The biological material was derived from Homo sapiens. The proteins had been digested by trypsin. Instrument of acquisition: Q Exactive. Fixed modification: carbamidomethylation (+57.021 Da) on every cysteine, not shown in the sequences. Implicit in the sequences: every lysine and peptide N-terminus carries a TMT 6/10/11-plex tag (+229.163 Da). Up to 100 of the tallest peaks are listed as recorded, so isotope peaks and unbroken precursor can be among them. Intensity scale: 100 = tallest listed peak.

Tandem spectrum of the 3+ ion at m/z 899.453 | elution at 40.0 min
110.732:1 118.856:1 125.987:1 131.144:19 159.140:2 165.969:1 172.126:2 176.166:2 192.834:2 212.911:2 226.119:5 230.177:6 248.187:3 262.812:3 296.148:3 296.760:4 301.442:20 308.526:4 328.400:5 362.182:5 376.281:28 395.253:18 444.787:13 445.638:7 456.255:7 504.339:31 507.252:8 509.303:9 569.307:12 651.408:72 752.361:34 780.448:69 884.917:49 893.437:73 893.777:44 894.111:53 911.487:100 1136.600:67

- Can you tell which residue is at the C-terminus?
  K = lysine.

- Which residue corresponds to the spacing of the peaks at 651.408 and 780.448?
  Difference 129.040, in line with glutamate (E) (residue mass 129.043).

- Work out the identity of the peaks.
  376.281 y1, 504.339 y2, 651.408 y3, 780.448 y4, 911.487 y5, 456.255 y5++, 1136.600 y7, 395.253 b3++, 444.787 b4++, 509.303 b5++, 752.361 b8++, 893.437 b11++, 884.917 b11-NH3++, 226.119 internal-PQ, 131.144 reporter ion

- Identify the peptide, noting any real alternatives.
  KSDVEY(ph)ENGPQMEFQK
Assignment confidence: 99%

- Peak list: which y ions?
  y1, y2, y3, y4, y5 and y7.

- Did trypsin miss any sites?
  Missed after K1; count 1.